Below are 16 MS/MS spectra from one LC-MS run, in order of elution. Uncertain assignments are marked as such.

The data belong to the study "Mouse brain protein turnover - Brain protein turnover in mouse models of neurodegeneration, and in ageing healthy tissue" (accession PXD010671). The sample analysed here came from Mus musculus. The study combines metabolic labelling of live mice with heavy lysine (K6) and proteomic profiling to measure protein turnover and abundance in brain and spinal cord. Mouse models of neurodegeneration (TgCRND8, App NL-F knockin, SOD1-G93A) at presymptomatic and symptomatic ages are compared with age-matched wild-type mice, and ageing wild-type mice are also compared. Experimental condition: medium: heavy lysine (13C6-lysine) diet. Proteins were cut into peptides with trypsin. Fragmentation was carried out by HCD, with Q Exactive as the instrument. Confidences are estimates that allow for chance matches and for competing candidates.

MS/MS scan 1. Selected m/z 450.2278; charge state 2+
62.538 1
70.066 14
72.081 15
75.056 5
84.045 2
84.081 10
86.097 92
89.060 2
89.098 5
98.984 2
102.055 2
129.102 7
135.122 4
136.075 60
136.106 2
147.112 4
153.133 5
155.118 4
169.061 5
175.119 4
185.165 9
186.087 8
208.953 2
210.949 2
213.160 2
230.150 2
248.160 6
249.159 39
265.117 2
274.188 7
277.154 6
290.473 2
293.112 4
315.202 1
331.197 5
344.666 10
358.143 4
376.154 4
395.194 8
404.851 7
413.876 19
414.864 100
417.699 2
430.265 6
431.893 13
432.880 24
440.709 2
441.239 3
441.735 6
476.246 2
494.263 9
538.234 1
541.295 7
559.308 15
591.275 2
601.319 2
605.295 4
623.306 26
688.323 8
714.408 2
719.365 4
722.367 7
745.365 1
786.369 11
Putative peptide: LYEVM[+15.9949]TK
Match probability: 99%
Ion assignments: 72.081 -> immonium V, 84.045 -> immonium E-H2O, 84.081 -> immonium K-NH3, 86.097 -> immonium L/I, 102.055 -> immonium E, 129.102 -> y1-H2O, 136.075 -> immonium Y, 147.112 -> y1, 230.150 -> y2-H2O, 248.160 -> y2, 249.159 -> a2, 265.117 -> int YE-CO, 277.154 -> b2, 293.112 -> int YE, 331.197 -> y3-CH4SO, 358.143 -> int EVM[+15.9949]-H2O, 376.154 -> int EVM[+15.9949], 395.194 -> y3, 430.265 -> y4-CH4SO, 494.263 -> y4, 559.308 -> y5-CH4SO, 605.295 -> y5-H2O, 623.306 -> y5, 722.367 -> y6-CH4SO, 786.369 -> y6

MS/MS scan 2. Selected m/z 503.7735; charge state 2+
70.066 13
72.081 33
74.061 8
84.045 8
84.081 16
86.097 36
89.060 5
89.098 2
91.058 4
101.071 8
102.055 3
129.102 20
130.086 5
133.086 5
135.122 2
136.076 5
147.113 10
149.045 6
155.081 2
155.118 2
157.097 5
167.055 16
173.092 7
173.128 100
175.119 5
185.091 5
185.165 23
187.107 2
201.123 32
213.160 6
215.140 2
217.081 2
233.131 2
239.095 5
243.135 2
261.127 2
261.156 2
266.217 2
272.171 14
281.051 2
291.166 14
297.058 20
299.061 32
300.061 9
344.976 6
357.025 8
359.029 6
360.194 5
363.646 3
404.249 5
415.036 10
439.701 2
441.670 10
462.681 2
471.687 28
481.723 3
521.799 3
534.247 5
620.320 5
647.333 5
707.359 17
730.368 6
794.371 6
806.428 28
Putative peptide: TVVSSEISGK
Match probability: 99%
Ion assignments: 72.081 -> immonium V, 74.061 -> a1, 84.045 -> immonium E-H2O, 84.081 -> immonium K-NH3, 86.097 -> immonium L/I, 102.055 -> immonium E, 129.102 -> y1-H2O, 130.086 -> y1-NH3, 147.113 -> y1, 173.128 -> a2, 187.107 -> y2-NH3, 201.123 -> b2, 215.140 -> int EI-CO, 217.081 -> int SE, 243.135 -> int EI, 291.166 -> y3, 404.249 -> y4, 620.320 -> y6, 707.359 -> y7, 806.428 -> y8

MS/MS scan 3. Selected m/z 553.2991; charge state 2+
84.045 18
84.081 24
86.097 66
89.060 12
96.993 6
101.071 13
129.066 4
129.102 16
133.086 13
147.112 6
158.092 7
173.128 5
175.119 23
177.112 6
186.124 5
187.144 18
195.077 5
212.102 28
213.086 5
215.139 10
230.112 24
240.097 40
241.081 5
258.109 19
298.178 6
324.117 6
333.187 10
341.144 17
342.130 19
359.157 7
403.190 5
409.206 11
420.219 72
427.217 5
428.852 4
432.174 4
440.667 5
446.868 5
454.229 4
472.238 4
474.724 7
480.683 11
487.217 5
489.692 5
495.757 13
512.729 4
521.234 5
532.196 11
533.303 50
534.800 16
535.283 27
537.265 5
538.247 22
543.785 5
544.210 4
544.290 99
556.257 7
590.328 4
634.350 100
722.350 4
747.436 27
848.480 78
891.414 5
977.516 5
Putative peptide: QETLTISSAR
Match probability: 99%
Ion assignments: 84.045 -> immonium E-H2O, 86.097 -> immonium L/I, 101.071 -> a1, 158.092 -> y1-NH3, 175.119 -> y1, 187.144 -> int TL-CO, 215.139 -> int TL, 230.112 -> a2, 240.097 -> b2-H2O, 241.081 -> b2-NH3, 258.109 -> b2, 333.187 -> y3, 341.144 -> b3-H2O, 342.130 -> b3-NH3, 359.157 -> b3, 403.190 -> y4-NH3, 420.219 -> y4, 454.229 -> b4-H2O, 472.238 -> b4, 533.303 -> y5, 544.290 -> prec-H2O^2, 556.257 -> b5-NH3, 634.350 -> y6, 747.436 -> y7, 848.480 -> y8, 977.516 -> y9

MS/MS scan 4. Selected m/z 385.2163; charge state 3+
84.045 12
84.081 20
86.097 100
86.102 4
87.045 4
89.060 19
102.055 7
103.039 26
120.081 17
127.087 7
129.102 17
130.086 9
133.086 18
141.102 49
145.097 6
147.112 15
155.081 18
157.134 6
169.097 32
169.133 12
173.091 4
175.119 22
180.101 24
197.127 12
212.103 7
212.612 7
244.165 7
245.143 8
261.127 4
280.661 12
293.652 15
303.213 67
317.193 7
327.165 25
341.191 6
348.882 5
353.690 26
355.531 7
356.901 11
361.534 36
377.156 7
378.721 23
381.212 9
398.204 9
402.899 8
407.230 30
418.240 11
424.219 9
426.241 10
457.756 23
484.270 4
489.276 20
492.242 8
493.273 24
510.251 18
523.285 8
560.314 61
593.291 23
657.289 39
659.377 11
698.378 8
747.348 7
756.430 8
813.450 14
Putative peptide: APATGPVAADKR
Match probability: 99%
Ion assignments: 84.081 -> immonium K-NH3, 141.102 -> a2, 169.097 -> b2, 175.119 -> y1, 245.143 -> y4^2, 280.661 -> y5^2, 303.213 -> y2, 327.165 -> int PATG, 361.534 -> y11^3, 378.721 -> y7^2, 398.204 -> b5, 407.230 -> y8^2, 418.240 -> y3, 424.219 -> int PATGP, 457.756 -> y9^2, 484.270 -> y10-H2O^2, 489.276 -> y4, 493.273 -> y10^2, 523.285 -> int PATGPV, 560.314 -> y5, 659.377 -> y6, 756.430 -> y7, 813.450 -> y8

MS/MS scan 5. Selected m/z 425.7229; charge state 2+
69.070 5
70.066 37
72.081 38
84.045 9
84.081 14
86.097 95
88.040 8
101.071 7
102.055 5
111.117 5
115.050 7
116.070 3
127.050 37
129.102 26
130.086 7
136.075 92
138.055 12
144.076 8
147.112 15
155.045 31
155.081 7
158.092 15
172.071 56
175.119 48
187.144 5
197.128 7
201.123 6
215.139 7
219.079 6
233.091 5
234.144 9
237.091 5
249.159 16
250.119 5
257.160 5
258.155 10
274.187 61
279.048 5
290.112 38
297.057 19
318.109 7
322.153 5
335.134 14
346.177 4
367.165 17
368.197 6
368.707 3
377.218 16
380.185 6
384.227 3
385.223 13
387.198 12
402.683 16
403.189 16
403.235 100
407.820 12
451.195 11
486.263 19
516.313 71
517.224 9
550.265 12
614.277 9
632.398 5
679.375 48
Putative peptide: GNYIEVR
Match probability: 98%
Ion assignments: 72.081 -> immonium V, 84.045 -> immonium E-H2O, 86.097 -> immonium L/I, 102.055 -> immonium E, 136.075 -> immonium Y, 144.076 -> a2, 155.045 -> b2-NH3, 158.092 -> y1-NH3, 172.071 -> b2, 175.119 -> y1, 257.160 -> y2-NH3, 274.187 -> y2, 318.109 -> b3-NH3, 335.134 -> b3, 385.223 -> y3-H2O, 516.313 -> y4, 679.375 -> y5

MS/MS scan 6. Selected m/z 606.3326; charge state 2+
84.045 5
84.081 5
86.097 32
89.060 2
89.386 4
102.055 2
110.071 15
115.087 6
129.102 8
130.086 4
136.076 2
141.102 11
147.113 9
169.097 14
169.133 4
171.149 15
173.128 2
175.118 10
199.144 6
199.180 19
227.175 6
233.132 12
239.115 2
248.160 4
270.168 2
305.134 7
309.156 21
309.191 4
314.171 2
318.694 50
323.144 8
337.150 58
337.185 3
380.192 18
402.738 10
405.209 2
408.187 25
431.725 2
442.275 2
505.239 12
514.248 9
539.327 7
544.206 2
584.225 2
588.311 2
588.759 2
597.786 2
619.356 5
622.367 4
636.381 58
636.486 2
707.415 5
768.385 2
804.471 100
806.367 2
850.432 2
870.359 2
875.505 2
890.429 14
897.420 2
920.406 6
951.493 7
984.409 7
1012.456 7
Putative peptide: [-17.0265]-QGAPAPAPPPAVR
Match probability: 98%
Ion assignments: 84.045 -> a1, 141.102 -> int AP-CO, 169.097 -> int AP, 175.118 -> y1, 309.156 -> a4, 318.694 -> y6^2, 337.150 -> b4, 337.185 -> int APAP, 380.192 -> a5, 402.738 -> y8^2, 408.187 -> b5, 442.275 -> y4, 505.239 -> b6, 539.327 -> y5, 619.356 -> y6-NH3, 636.381 -> y6, 707.415 -> y7, 804.471 -> y8, 875.505 -> y9

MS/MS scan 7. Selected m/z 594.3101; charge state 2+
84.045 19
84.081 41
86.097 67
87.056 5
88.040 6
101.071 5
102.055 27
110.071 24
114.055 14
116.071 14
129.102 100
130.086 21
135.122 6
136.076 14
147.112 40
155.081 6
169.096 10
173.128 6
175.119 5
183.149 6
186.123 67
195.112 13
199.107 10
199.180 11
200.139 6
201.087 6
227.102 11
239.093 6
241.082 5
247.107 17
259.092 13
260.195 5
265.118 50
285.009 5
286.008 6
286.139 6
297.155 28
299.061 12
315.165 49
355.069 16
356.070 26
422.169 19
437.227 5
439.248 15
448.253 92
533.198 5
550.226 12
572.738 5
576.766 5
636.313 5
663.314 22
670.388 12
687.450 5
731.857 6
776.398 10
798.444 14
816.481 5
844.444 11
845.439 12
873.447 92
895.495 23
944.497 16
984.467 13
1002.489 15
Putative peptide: GKEPLLQC[+57.0215]DK
Match probability: 99%
Ion assignments: 84.045 -> immonium E-H2O, 84.081 -> immonium K-NH3, 86.097 -> immonium L/I, 88.040 -> immonium D, 101.071 -> immonium Q, 102.055 -> immonium E, 129.102 -> y1-H2O, 130.086 -> y1-NH3, 147.112 -> y1, 169.096 -> b2-NH3, 186.123 -> b2, 297.155 -> b3-H2O, 315.165 -> b3, 422.169 -> y3, 437.227 -> y7^2, 533.198 -> y4-NH3, 550.226 -> y4, 663.314 -> y5, 776.398 -> y6, 873.447 -> y7, 1002.489 -> y8

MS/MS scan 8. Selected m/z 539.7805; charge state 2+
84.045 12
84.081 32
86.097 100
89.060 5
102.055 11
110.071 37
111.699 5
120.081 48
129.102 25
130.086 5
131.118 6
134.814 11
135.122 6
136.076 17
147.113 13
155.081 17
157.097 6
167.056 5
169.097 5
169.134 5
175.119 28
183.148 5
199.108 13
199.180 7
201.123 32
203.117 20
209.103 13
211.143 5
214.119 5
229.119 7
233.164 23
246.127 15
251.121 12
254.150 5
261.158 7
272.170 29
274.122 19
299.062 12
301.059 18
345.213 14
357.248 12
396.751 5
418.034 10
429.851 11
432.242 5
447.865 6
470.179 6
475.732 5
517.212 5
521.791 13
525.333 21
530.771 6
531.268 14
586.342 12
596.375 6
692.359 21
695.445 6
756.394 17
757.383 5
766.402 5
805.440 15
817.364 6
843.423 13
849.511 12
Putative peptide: IC[+57.0215]LPYSPTK
Match probability: 98%
Ion assignments: 84.081 -> immonium K-NH3, 86.097 -> immonium L/I, 129.102 -> y1-H2O, 130.086 -> y1-NH3, 136.076 -> immonium Y, 147.113 -> y1, 246.127 -> a2, 274.122 -> b2, 345.213 -> y3, 432.242 -> y4, 530.771 -> prec-H2O^2, 531.268 -> prec-NH3^2, 692.359 -> y6, 805.440 -> y7

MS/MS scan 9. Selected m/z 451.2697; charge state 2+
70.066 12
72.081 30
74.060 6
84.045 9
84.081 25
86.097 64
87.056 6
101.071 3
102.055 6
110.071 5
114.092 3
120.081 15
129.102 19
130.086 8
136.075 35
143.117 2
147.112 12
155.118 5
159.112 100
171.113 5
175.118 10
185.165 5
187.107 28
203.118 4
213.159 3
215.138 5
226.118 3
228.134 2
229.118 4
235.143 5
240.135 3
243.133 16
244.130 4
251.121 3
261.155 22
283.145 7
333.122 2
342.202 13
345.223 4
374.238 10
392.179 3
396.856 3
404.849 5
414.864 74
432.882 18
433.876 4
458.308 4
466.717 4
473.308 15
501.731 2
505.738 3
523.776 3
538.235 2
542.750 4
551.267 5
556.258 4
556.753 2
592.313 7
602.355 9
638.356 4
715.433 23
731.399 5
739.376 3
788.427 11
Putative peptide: SVLEVINK
Match probability: 95%
Ion assignments: 72.081 -> immonium V, 84.045 -> immonium E-H2O, 84.081 -> immonium K-NH3, 86.097 -> immonium L/I, 87.056 -> immonium N, 102.055 -> immonium E, 129.102 -> y1-H2O, 130.086 -> y1-NH3, 147.112 -> y1, 159.112 -> a2, 185.165 -> int VL-CO, 187.107 -> b2, 213.159 -> int VL, 215.138 -> int LE-CO, 228.134 -> int IN, 229.118 -> int EV, 243.133 -> int LE, 244.130 -> y2-NH3, 261.155 -> y2, 342.202 -> int VLE, 374.238 -> y3, 473.308 -> y4, 602.355 -> y5, 715.433 -> y6

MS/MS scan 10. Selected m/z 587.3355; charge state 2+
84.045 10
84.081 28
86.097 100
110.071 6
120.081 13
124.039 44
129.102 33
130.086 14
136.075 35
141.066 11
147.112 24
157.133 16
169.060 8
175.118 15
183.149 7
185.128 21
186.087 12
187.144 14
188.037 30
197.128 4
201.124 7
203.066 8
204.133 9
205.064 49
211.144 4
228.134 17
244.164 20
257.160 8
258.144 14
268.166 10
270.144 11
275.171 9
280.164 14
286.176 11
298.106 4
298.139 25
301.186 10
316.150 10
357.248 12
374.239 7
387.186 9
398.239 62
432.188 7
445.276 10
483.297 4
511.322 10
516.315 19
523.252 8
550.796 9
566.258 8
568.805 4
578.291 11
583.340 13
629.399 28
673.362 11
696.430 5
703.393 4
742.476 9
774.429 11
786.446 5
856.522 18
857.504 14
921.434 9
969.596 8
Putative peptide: GM[+15.9949]INIIAAVQK
Match probability: 99%
Ion assignments: 84.045 -> immonium Q-NH3, 84.081 -> immonium K-NH3, 86.097 -> immonium L/I, 129.102 -> y1-H2O, 130.086 -> y1-NH3, 141.066 -> b2-CH4SO, 147.112 -> y1, 205.064 -> b2, 257.160 -> y2-H2O, 258.144 -> y2-NH3, 275.171 -> y2, 374.239 -> y3, 432.188 -> b4, 445.276 -> y4, 516.315 -> y5, 629.399 -> y6, 742.476 -> y7, 856.522 -> y8, 969.596 -> y9

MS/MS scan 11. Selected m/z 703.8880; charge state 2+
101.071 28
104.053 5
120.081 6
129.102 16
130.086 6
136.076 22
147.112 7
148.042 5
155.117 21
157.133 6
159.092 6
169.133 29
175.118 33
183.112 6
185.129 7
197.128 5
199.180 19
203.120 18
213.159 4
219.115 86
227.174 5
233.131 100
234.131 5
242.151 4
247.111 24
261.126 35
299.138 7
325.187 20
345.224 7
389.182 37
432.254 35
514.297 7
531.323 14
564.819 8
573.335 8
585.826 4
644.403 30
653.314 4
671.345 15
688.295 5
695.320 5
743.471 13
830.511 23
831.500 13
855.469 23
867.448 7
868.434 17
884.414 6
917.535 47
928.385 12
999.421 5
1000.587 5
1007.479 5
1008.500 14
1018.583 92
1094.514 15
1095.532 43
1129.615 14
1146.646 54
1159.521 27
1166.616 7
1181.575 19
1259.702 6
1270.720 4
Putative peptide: M[+15.9949]LQTSSVLVSGLR
Match probability: 99%
Ion assignments: 101.071 -> immonium Q, 104.053 -> immonium M, 175.118 -> y1, 197.128 -> b2-CH4SO, 213.159 -> int VL, 233.131 -> a2, 242.151 -> int LQ, 261.126 -> b2, 325.187 -> b3-CH4SO, 345.224 -> y3, 389.182 -> b3, 432.254 -> y4, 514.297 -> y5-NH3, 531.323 -> y5, 564.819 -> y11-H2O^2, 644.403 -> y6, 743.471 -> y7, 830.511 -> y8, 917.535 -> y9, 1000.587 -> y10-H2O, 1018.583 -> y10, 1129.615 -> y11-NH3, 1146.646 -> y11

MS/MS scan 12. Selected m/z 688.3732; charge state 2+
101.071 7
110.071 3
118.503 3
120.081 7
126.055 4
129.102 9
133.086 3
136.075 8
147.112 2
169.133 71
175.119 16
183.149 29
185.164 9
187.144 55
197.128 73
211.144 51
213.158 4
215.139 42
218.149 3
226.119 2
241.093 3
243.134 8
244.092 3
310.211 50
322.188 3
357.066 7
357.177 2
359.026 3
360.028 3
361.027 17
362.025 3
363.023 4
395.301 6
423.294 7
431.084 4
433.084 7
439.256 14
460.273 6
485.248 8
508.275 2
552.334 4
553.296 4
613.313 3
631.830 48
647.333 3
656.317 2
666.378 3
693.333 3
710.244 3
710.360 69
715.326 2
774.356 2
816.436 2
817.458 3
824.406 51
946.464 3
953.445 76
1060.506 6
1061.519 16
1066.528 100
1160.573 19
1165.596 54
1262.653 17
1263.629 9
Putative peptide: IPVIENPQYFR
Match probability: 99%
Ion assignments: 101.071 -> immonium Q, 120.081 -> immonium F, 136.075 -> immonium Y, 169.133 -> int PV-CO, 175.119 -> y1, 183.149 -> a2, 185.164 -> int VI-CO, 197.128 -> int PV, 211.144 -> b2, 213.158 -> int VI, 215.139 -> int IE-CO, 226.119 -> int PQ, 243.134 -> int IE, 244.092 -> int EN, 310.211 -> b3, 322.188 -> y2, 357.177 -> int IEN, 395.301 -> a4, 423.294 -> b4, 439.256 -> int PVIE, 485.248 -> y3, 552.334 -> b5, 553.296 -> int PVIEN, 613.313 -> y4, 631.830 -> y10^2, 666.378 -> b6, 693.333 -> y5-NH3, 710.360 -> y5, 824.406 -> y6, 953.445 -> y7, 1066.528 -> y8, 1165.596 -> y9, 1262.653 -> y10

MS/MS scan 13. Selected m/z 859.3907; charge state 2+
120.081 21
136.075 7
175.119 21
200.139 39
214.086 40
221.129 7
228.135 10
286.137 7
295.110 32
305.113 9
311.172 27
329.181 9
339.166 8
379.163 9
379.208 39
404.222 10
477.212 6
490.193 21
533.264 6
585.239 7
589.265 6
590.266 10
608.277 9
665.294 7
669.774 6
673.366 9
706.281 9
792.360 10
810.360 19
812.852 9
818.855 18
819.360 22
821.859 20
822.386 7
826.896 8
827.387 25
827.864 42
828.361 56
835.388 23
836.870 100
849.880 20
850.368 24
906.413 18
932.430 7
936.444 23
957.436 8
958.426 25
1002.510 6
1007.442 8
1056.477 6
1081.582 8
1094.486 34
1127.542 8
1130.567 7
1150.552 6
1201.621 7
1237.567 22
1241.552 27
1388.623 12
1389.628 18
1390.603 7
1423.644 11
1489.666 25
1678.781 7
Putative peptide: FM[+15.9949]WSDVTGLQEC[+57.0215]TK
Match probability: 90%
Ion assignments: 120.081 -> immonium F, 295.110 -> b2, 665.294 -> y5, 819.360 -> b7-CH4SO, 835.388 -> y7, 850.368 -> prec-H2O^2, 936.444 -> y8, 1150.552 -> y10, 1237.567 -> y11, 1423.644 -> y12

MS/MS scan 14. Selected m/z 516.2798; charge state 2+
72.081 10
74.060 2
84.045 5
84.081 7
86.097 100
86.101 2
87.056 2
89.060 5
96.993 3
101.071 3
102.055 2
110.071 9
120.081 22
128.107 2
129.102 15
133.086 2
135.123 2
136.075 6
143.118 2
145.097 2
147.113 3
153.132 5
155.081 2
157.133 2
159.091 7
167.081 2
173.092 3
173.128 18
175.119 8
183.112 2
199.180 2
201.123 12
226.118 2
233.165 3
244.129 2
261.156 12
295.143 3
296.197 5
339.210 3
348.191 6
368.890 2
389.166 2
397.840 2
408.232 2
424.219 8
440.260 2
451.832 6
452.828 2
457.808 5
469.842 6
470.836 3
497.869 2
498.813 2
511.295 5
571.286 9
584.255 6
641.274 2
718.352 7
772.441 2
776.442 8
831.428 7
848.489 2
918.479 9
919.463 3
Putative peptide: ISLFFYNK
Match probability: 99%
Ion assignments: 84.081 -> immonium K-NH3, 86.097 -> immonium L/I, 87.056 -> immonium N, 120.081 -> immonium F, 129.102 -> y1-H2O, 136.075 -> immonium Y, 147.113 -> y1, 173.128 -> a2, 183.112 -> b2-H2O, 201.123 -> b2, 244.129 -> y2-NH3, 261.156 -> y2, 295.143 -> int FF, 296.197 -> b3-H2O, 348.191 -> int SLF, 424.219 -> y3, 571.286 -> y4, 718.352 -> y5, 831.428 -> y6, 918.479 -> y7

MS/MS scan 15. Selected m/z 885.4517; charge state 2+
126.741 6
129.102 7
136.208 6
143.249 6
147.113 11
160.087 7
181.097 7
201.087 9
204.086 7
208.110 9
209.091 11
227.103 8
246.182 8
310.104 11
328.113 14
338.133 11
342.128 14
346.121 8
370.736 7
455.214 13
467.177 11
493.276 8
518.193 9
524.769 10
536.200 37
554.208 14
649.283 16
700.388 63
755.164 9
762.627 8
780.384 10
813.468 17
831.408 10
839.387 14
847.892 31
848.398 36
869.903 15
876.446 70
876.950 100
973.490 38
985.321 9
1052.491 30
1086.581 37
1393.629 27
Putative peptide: QPEESLLC[+57.0215]LPEDIVK
Match probability: 90%
Ion assignments: 129.102 -> y1-H2O, 147.113 -> y1, 208.110 -> b2-H2O, 209.091 -> b2-NH3, 227.103 -> int PE, 246.182 -> y2, 328.113 -> int EES-H2O, 338.133 -> b3-NH3, 342.128 -> int PED, 346.121 -> int EES, 455.214 -> int LPED, 467.177 -> b4-NH3, 554.208 -> b5-NH3, 700.388 -> y6, 780.384 -> b7-NH3, 813.468 -> y7, 876.446 -> prec-H2O^2, 876.950 -> prec-NH3^2, 973.490 -> y8, 1052.491 -> b9-H2O, 1086.581 -> y9, 1393.629 -> b12-H2O

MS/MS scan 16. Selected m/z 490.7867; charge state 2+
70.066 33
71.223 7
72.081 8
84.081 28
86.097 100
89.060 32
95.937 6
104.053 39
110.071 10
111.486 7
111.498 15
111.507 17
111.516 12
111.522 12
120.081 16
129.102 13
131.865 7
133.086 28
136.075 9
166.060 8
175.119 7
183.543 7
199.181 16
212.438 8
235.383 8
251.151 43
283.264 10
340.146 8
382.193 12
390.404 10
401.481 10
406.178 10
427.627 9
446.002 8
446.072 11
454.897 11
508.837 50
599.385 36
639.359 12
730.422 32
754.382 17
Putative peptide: LHMPLLTR
Match probability: 80%
Next best: other, 20%
Ion assignments: 70.066 -> immonium P, 86.097 -> immonium L/I, 104.053 -> immonium M, 110.071 -> immonium H, 175.119 -> y1, 251.151 -> b2, 382.193 -> b3, 599.385 -> y5, 730.422 -> y6